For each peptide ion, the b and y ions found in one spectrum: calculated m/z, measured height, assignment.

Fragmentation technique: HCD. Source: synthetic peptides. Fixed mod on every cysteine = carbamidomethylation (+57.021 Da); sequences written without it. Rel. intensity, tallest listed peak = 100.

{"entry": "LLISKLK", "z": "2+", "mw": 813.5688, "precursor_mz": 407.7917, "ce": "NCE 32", "mz_values": [147.113,227.175,260.197,294.708,340.259,351.250,388.292,475.324,555.386,588.408,668.471,701.492], "intensity_values": [9,38,23,3,1,5,14,52,8,100,1,30], "ann": ["y1","b2","y2","y5++","b3","y6++","y3","y4","b5","y5","b6","y6"]}

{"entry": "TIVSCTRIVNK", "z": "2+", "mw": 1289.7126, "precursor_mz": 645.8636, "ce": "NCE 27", "mz_values": [147.113,215.139,261.156,314.207,360.224,401.239,489.263,538.798,595.340,730.457,818.419,890.488,931.503,977.520,1030.571,1076.588,1144.614], "intensity_values": [21,90,36,16,11,2,18,100,10,8,8,15,15,83,37,95,16], "ann": ["y1","b2","y2","b3","y3","b4","y8++","y9++","y10++","y6","b7","y7","b8","y8","b9","y9","b10"]}

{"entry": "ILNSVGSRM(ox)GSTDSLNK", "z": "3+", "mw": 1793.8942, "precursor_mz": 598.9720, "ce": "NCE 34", "mz_values": [147.113,227.175,261.156,341.218,374.240,414.240,428.250,461.272,576.299,606.288,634.799,677.346,684.333,711.338,727.849,764.378,784.870,821.400,841.412,968.435,1211.568,1268.590,1421.669], "intensity_values": [25,50,59,9,9,2,4,41,4,4,50,5,25,2,37,2,100,6,37,2,1,4,2], "ann": ["y1","b2","y2","b3","y3","b8++","b4","y4","y5","y11++","y12++","y6","y13++","b14++","y14++","y7","y15++","y8","y16++","y9","y11","y12","b14"]}

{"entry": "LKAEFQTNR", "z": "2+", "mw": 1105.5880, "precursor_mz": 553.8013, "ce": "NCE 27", "mz_values": [175.119,242.186,289.162,313.223,333.172,390.210,433.212,442.266,497.259,518.268,589.334,665.337,717.393,794.379,818.441,865.416,932.484,993.511], "intensity_values": [3,40,2,9,1,7,1,5,63,10,2,20,1,21,1,100,1,2], "ann": ["y1","b2","y2","b3","y5++","y3","y7++","b4","y8++","y4","b5","y5","b6","y6","b7","y7","b8","y8"]}

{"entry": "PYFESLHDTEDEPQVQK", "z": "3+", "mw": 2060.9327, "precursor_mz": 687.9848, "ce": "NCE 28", "mz_values": [147.113,261.123,275.171,300.179,374.240,408.192,437.708,495.222,502.298,537.234,545.746,599.351,610.267,624.266,663.302,667.780,719.844,728.394,732.302,737.350,763.360,780.828,827.881,843.421,844.857,874.409,894.392,901.416,972.463,982.947,989.436,1073.511,1188.538,1325.597,1334.554,1463.596], "intensity_values": [14,58,19,4,11,10,16,21,2,9,10,40,11,4,21,15,4,13,16,4,13,4,17,15,8,3,3,100,8,48,1,12,17,4,1,5], "ann": ["y1","b2","y2","y5++","y3","b3","b7++","b8++","y4","b4","b9++","y5","b10++","b5","y11++","b11++","y12++","y6","b12++","b6","y13++","b13++","y14++","y7","b14++","b7","b15++","y15++","y8","y16++","b8","y9","y10","y11","b11","b12"]}

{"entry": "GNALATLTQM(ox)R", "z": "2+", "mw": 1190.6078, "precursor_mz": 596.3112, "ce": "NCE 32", "mz_values": [172.072,175.119,243.109,322.154,332.676,356.193,383.200,418.718,427.230,450.213,528.278,551.261,641.362,664.345,742.409,765.392,836.429,949.514,1020.551], "intensity_values": [55,6,100,5,1,10,3,1,5,11,3,38,1,26,1,67,89,19,5], "ann": ["b2","y1","b3","y2","y5++","b4","y6++","y7++","b5","y3","b6","y4","b7","y5","b8","y6","y7","y8","y9"]}

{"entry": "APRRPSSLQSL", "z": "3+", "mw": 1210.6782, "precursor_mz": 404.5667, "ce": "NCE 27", "mz_values": [132.102,169.097,219.134,241.153,376.712,433.254,497.283,540.799,865.500], "intensity_values": [28,15,20,1,10,41,100,63,1], "ann": ["y1","b2","y2","b4++","b7++","b8++","b9++","b10++","b8"]}

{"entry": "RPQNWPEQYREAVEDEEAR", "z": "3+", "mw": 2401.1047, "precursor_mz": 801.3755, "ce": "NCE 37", "mz_values": [175.119,246.156,254.161,375.199,496.263,504.241,619.268,678.334,682.342,683.815,742.855,747.845,748.311,778.374,827.908,847.379,860.892,892.429,908.437,918.416,949.943,953.932,1010.953,1014.464,1036.496,1047.459,1074.983,1078.985,1114.504,1123.509], "intensity_values": [58,100,6,22,27,77,20,12,43,5,6,20,19,14,13,17,17,24,40,26,81,13,17,27,20,31,8,33,7,28], "ann": ["y1","y2","b2","y3","b4","y4","y5","b10++","b5","y11++","b11++","y12++","y6","b12++","b13++","y7","y14++","b14++","b7","y8","b15++","y15++","y16++","b16++","b8","y9","y17++","b17++","b18++","y18++"]}

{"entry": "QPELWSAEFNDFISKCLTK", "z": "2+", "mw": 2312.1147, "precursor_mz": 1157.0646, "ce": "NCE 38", "mz_values": [147.113,226.119,248.160,355.161,361.245,521.275,649.370,736.402,849.486,996.555,1111.582,1225.625,1372.693], "intensity_values": [13,23,36,39,20,86,43,100,36,36,10,11,11], "ann": ["y1","b2","y2","b3","y3","y4","y5","y6","y7","y8","y9","y10","y11"]}